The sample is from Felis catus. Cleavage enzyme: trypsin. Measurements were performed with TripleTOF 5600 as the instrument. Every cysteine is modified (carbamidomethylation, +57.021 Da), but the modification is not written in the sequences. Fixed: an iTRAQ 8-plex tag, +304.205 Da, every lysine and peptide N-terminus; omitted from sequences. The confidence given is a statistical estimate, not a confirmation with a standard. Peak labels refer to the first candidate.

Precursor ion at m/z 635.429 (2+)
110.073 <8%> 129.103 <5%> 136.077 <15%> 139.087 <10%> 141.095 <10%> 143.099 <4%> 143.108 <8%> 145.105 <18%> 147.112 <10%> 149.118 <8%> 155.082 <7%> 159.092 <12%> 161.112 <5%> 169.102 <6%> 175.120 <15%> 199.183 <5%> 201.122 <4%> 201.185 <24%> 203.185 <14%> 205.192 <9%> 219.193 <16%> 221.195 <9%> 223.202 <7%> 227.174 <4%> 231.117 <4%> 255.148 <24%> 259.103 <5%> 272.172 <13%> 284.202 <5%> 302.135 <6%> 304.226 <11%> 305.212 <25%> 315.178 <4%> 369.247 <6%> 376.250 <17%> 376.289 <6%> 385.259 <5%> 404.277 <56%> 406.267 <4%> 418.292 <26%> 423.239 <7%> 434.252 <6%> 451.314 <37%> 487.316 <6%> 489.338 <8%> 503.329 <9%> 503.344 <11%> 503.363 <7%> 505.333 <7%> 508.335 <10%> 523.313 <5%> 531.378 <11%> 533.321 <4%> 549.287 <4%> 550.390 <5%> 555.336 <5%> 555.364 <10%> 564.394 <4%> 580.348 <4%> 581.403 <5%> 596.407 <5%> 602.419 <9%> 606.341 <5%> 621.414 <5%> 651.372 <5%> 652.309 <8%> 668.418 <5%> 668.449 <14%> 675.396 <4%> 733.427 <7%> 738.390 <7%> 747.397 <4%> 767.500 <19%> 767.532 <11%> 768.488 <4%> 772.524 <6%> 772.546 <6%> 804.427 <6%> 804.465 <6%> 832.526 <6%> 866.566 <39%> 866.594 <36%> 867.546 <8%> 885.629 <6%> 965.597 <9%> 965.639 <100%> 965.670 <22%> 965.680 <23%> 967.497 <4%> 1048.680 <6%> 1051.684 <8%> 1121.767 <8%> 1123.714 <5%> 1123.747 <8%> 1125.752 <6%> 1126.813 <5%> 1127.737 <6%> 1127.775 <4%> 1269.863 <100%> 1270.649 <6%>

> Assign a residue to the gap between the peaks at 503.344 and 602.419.
The residue matching the gap of 99.075 is valine (V), residue mass 99.068.

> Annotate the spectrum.
175.120: y1
255.148: y2-17
272.172: y2
305.212: whole tag
376.289: a1
385.259: y3
404.277: b1
503.344: b2
555.364: y5
602.419: b3
668.449: y6
767.500: y7
772.524: b5
866.594: y8
1269.863: parent

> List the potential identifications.
VVVLGLLPR [0.99]

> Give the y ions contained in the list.
y1, y2, y3, y5, y6, y7 and y8.

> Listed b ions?
b1, b2, b3 and b5.

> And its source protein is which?
Platelet-activating factor acetylhydrolase IB subunit alpha1 (SDF2L1, A0ABI7X7S6), residues 196 to 204.

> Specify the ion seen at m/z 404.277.
m/z 404.277 is b1: the first residue (V), charge 1+.